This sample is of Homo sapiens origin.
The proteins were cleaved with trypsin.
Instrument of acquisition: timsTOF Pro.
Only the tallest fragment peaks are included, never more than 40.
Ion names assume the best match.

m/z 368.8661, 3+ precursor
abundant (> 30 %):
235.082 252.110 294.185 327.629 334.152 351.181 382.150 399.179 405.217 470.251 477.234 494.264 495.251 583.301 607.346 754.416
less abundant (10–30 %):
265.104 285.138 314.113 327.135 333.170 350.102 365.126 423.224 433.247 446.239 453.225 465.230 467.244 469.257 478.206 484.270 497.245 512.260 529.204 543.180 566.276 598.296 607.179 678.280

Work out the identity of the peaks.
y2 +FK 294.185, y3 +E 423.224, y4 +A 494.264, y5 +I 607.346, y6 +F 754.416, y7²⁺ +H 446.239, b3 +VNH 351.181, y3-H2O 405.217, y4-NH3 477.234, b3-H2O 333.170, b3-NH3 334.152, internal-NHF 399.179, internal-HFIA 469.257, internal-NHFI 512.260

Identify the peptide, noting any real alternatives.
VNHFIAEFK, 0.99

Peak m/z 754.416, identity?
The signal at m/z 754.416 corresponds to y6, namely the last 6 residues (FIAEFK), charge 1+.

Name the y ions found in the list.
y2, y3, y4, y5, y6 and y7.

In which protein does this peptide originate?
Heat shock cognate 71 kDa protein (HSPA8, P11142), residues 238 to 246.